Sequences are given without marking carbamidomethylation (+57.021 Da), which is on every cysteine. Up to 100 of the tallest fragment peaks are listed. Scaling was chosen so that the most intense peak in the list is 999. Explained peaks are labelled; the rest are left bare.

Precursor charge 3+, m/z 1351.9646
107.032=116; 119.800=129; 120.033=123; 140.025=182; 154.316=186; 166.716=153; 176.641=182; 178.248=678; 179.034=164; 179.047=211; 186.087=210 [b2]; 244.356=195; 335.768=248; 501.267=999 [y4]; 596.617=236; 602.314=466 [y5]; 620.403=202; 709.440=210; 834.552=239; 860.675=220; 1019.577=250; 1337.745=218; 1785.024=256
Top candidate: NAAGQPTGEGQVFMNYDNTNELGQIVDM(+15.99)VTQLTPEQK (confidence 40%); NAAGQPTGEGQVFM(+15.99)NYDNTNELGQIVDMVTQLTPEQK (confidence 20%); anything else (confidence 40%)
The doubt is over which residue is modified.
Measured neutral mass: 4052.872 Da

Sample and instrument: Organism of origin: Prevotella intermedia ATCC 25611 = DSM 20706. Experimental condition: strain: ATCC 25611. The sample was digested using trypsin. Tandem mass spectra were obtained on Orbitrap Fusion Lumos.